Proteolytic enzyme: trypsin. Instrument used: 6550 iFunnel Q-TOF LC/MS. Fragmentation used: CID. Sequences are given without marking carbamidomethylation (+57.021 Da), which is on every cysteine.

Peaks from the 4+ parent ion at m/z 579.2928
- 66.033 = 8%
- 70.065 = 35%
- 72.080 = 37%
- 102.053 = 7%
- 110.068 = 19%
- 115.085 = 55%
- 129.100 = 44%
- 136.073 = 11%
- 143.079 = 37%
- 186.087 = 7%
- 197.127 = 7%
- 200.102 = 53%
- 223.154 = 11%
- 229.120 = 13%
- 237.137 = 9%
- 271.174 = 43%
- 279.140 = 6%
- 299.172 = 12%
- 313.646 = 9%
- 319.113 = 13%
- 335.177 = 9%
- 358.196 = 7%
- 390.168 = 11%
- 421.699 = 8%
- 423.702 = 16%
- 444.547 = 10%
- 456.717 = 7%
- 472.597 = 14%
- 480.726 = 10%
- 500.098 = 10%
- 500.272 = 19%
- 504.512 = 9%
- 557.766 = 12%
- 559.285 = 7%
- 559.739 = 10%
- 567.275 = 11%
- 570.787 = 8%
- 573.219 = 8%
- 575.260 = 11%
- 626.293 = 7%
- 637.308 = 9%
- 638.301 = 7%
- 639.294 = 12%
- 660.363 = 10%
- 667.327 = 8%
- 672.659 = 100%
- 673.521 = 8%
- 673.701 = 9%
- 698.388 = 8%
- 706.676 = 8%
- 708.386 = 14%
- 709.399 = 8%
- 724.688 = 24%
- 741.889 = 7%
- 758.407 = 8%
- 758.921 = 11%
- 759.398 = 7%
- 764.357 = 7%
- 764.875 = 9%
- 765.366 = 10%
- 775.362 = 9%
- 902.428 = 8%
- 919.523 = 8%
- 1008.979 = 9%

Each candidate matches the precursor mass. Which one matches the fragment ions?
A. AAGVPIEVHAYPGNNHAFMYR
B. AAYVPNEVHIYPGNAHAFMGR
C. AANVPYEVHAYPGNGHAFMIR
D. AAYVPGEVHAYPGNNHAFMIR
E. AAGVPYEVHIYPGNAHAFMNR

E; AAGVPYEVHIYPGNAHAFMNR.

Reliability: 90%
Matched peaks: 567.275 -> y4, 638.301 -> y5, 775.362 -> y6, 423.702 -> y7^2, 480.726 -> y8^2, 557.766 -> y10^2, 639.294 -> y11^2, 764.357 -> y13^2, 672.659 -> y17^3, 724.688 -> y19^3, 143.079 -> b2, 200.102 -> b3, 299.172 -> b4, 559.285 -> b6, 115.085 -> a2, 271.174 -> a4, 186.087 -> int. NA, 197.127 -> int. VP, 229.120 -> int. EV, 390.168 -> int. PYE, 626.293 -> int. PYEVH, 70.065 -> imm(P), 72.080 -> imm(V), 102.053 -> imm(E), 136.073 -> imm(Y)